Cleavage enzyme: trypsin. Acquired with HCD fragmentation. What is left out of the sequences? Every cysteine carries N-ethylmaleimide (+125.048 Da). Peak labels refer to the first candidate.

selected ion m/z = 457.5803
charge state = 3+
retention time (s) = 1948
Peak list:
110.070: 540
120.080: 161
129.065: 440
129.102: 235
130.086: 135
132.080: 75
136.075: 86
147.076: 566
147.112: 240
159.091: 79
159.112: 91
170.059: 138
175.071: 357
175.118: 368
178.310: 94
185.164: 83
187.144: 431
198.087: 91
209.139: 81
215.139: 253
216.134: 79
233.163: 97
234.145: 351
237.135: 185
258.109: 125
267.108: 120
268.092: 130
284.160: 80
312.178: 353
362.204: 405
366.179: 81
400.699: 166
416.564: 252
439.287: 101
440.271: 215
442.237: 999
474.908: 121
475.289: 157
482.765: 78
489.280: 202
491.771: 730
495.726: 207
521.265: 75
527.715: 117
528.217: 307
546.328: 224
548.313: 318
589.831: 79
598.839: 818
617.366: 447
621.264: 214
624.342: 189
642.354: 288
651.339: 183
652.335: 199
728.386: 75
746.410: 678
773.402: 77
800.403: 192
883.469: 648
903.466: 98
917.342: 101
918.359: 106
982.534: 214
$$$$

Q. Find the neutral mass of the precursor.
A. Result 1369.719 Da; calc: (m/z − 1.00728) × 3.

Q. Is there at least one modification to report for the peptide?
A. No modification to report.

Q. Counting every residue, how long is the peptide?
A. 14 residues.

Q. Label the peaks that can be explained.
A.
* 442.237 = y9^2
* 598.839 = y12^2
* 491.771 = y10^2
* 746.410 = y8
* 883.469 = y9
* 147.076 = a2
* 110.070 = immonium H
* 617.366 = y7
* 129.065 = int(GA)
* 187.144 = int(TI-28)
* 362.204 = y4
* 175.071 = b2
* 234.145 = y2
* 548.313 = y11^2
* 642.354 = y13^2
* 215.139 = int(TI)
* 147.112 = y1
* 129.102 = y1-18
* 546.328 = y6
* 982.534 = y10
* 237.135 = int(VH)
* 475.289 = y5
* 130.086 = y1-17
* 258.109 = b3-18
* 267.108 = int(HE)
* 366.179 = int(VHE)
* 209.139 = int(VH-28)
* 589.831 = y12-18^2
* 216.134 = y2-18
* 482.765 = y10-18^2
* 728.386 = y8-18

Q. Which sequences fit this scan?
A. SSTIVHEAALGASK
Match confidence: confident, 99%